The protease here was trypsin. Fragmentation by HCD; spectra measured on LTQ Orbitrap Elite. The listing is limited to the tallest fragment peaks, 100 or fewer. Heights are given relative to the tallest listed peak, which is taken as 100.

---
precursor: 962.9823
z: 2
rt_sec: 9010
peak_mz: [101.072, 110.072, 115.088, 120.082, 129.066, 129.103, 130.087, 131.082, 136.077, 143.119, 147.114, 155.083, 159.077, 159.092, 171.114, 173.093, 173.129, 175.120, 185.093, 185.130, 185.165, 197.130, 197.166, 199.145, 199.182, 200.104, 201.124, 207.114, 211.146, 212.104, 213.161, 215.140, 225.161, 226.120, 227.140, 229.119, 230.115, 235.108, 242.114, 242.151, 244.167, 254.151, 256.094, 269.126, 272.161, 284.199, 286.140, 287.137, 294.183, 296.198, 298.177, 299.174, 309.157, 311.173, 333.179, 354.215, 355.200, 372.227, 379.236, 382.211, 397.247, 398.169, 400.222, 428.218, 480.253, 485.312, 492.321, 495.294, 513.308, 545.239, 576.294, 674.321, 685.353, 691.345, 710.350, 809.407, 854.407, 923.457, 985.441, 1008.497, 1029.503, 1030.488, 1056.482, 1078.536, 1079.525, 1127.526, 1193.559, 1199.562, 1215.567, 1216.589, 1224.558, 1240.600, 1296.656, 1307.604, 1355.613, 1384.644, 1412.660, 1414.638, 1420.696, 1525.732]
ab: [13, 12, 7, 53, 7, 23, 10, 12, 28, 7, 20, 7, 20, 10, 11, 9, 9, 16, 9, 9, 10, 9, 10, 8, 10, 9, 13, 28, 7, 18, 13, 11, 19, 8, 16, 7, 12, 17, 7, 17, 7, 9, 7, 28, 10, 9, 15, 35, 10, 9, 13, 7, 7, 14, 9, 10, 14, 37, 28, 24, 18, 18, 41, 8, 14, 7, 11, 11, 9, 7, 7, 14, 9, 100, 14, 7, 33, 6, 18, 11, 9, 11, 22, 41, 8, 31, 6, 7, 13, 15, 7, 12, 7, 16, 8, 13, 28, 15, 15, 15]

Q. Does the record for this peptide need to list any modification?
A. No, none to report.

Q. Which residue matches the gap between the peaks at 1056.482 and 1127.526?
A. Peak-to-peak difference 71.044; matches alanine (A), residue mass 71.037.

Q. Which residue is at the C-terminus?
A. The residue is lysine (K).

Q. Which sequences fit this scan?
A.
1) SAAGLLGDIAAMYPNGEFK, probability 99%

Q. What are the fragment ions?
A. 691.345 is y(6)+, 120.082 is F immonium, 400.222 is b(5)+, 372.227 is a(5)+, 287.137 is b(4)+, 854.407 is y(7)+, 1127.526 is y(10)+, 269.126 is b(4)-H2O+, 136.077 is Y immonium, 1412.660 is y(13)+, 382.211 is b(5)-H2O+, 129.103 is y(1)-H2O+, 1056.482 is y(9)+, 159.077 is b(2)+, 147.114 is y(1)+, 212.104 is b(3)-H2O+, 985.441 is y(8)+, 398.169 is int PNGE, 242.151 is int AGL, 1525.732 is y(14)+, 286.140 is int LGD, 480.253 is y(4)+, 674.321 is y(6)-NH3+, 201.124 is int DI-CO, 101.072 is int AG-CO, 131.082 is a(2)+, 230.115 is b(3)+, 1240.600 is y(11)+, 495.294 is b(6)-H2O+, 171.114 is int GL, 294.183 is y(2)+, 130.087 is y(1)-NH3+, 685.353 is b(8)+, 284.199 is int GLL, 185.130 is int IA, 513.308 is b(6)+, 200.104 is int AAG, 485.312 is a(6)+, 129.066 is int AG, 545.239 is int PNGEF, 229.119 is int DI, 143.119 is int GL-CO